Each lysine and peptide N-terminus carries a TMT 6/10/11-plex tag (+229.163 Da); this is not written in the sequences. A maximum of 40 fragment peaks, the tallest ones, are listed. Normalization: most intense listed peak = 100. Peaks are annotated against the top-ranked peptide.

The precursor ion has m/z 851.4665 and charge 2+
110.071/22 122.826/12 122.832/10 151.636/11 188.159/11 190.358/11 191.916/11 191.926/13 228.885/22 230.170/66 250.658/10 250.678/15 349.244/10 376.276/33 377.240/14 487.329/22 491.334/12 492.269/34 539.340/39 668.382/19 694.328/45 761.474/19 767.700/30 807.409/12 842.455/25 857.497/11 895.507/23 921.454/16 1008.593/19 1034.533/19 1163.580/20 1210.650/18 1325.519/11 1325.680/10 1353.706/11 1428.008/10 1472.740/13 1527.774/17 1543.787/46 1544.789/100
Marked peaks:
mz,ion
376.276,y1 +K
539.340,y2 +Y
668.382,y3 +E
895.507,y5 +NL
1008.593,y6 +I
1210.650,y8 +SD
1325.680,y9 +N[Deamidated]
377.240,b1 +F
492.269,b2 +N[Deamidated]
694.328,b4 +SD
807.409,b5 +I
921.454,b6 +N
1034.533,b7 +L
1163.580,b8 +E
349.244,a1
842.455,parent-H2O++
230.170,whole tag
Suggested sequence: FN[Deamidated]SDINLEYK
Posterior probability: 0.90
Runners-up: -
Chemical formula: C72[13C]8H122N14[15N]2O24 | Calculated mass: 1700.9027 Da | Error: +9.2 ppm | Matched intensity: 49% | Backbone bonds with an ion: 8 of 9 | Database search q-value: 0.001 | Protein: Phosphocarrier protein HPr (BWR10_08630, A0A0D6UD09) | Residues: 29-38 | Residues the ladder does not order: S3-D4

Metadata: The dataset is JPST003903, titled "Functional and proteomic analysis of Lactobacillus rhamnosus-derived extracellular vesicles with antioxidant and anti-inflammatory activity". The sample was prepared from Lacticaseibacillus rhamnosus. Conditions of this sample: strain: BS-Pro-8 (KCTC 15876BP); material: bacterial vesicles (extracellular vesicles and cell-derived vesicles, pooled); method: TMT 6-plex, nano-LC C18, Orbitrap Exploris 480; tmt channels: extracellular vesicles and cell-derived vesicles. The digestion used trypsin. Fragmentation was done with HCD.